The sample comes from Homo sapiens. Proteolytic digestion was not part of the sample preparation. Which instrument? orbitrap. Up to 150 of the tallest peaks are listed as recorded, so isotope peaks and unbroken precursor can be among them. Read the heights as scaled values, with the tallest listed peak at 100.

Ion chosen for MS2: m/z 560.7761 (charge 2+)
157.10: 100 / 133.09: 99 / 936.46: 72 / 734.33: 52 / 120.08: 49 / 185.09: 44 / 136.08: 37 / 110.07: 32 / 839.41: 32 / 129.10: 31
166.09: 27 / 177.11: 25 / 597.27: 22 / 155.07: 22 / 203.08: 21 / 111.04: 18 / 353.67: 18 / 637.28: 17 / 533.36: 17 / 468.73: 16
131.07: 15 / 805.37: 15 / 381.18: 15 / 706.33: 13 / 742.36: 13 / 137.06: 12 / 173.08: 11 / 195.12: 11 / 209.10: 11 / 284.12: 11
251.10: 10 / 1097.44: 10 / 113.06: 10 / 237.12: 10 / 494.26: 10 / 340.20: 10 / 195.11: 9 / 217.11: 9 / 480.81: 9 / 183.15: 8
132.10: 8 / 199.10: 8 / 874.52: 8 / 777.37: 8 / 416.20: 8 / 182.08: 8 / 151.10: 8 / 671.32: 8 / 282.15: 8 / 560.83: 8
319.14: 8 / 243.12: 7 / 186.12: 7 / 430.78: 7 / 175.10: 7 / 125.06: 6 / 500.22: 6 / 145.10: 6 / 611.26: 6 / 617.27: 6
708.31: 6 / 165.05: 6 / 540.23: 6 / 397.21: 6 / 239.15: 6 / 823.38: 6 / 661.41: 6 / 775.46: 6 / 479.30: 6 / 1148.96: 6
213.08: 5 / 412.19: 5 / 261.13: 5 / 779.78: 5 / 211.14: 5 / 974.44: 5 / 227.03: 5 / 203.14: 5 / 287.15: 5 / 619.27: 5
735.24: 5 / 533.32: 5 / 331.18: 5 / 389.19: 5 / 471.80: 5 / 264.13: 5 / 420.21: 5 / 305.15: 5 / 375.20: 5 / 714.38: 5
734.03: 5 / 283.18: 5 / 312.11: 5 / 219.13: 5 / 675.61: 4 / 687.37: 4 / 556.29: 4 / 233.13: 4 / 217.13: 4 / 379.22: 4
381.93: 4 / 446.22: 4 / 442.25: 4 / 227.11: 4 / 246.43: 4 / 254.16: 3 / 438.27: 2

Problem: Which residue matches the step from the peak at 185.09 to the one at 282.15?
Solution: With a residue mass of 97.05, proline (P) matches the gap of 97.06.

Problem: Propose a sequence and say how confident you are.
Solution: {"SPPPADLCHAL": "secure, 99%"}

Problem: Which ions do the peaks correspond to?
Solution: immonium H 110.07, y1 132.10, a2 157.10, b2 185.09, y2 203.14, b3-H2O 264.13, b3 282.15, internal PAD 284.12, internal CHA 312.11, y3 340.20, internal PPAD 381.18, internal PADL 397.21, y8²⁺ 420.21, y9²⁺ 468.73, internal PPADL 494.26, internal PADLC 500.22, y5 556.29, internal PPADLC 597.27, internal PADLCH 637.28, y6 671.32, y7 742.36, y8 839.41, y9 936.46